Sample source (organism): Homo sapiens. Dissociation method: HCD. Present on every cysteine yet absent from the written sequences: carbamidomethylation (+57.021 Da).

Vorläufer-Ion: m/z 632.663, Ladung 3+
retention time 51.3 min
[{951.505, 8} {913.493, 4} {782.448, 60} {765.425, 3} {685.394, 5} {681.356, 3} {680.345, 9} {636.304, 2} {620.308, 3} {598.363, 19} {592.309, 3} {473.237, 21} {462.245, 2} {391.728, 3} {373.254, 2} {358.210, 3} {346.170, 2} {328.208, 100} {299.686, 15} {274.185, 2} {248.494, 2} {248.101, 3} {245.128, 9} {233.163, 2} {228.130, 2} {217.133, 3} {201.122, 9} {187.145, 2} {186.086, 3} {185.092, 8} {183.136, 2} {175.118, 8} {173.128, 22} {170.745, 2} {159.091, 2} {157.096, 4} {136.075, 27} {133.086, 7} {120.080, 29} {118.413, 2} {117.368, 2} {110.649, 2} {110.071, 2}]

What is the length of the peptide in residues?
16 residues.

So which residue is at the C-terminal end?
Arginine (R)

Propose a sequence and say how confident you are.
SIYPFLDFMPSPQVVR, probability 0.99

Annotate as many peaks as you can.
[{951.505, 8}[unknown] {913.493, 4}[y8] {782.448, 60}[y7] {765.425, 3}[y7-NH3] {685.394, 5}[y6] {681.356, 3}[unknown] {680.345, 9}[unknown] {636.304, 2}[unknown] {620.308, 3}[int. PFLDF] {598.363, 19}[y5] {592.309, 3}[unknown] {473.237, 21}[int. PFLD] {462.245, 2}[unknown] {391.728, 3}[y7^2+] {373.254, 2}[y3] {358.210, 3}[int. PFL] {346.170, 2}[b3-H2O] {328.208, 100}[unknown] {299.686, 15}[y5^2+] {274.185, 2}[y2] {248.494, 2}[unknown] {248.101, 3}[unknown] {245.128, 9}[int. PF] {233.163, 2}[unknown] {228.130, 2}[unknown] {217.133, 3}[int. PF-CO] {201.122, 9}[b2] {187.145, 2}[unknown] {186.086, 3}[unknown] {185.092, 8}[int. PS] {183.136, 2}[unknown] {175.118, 8}[y1] {173.128, 22}[a2] {170.745, 2}[unknown] {159.091, 2}[unknown] {157.096, 4}[int. PS-CO] {136.075, 27}[imm Y] {133.086, 7}[unknown] {120.080, 29}[imm F] {118.413, 2}[unknown] {117.368, 2}[unknown] {110.649, 2}[unknown] {110.071, 2}[unknown]]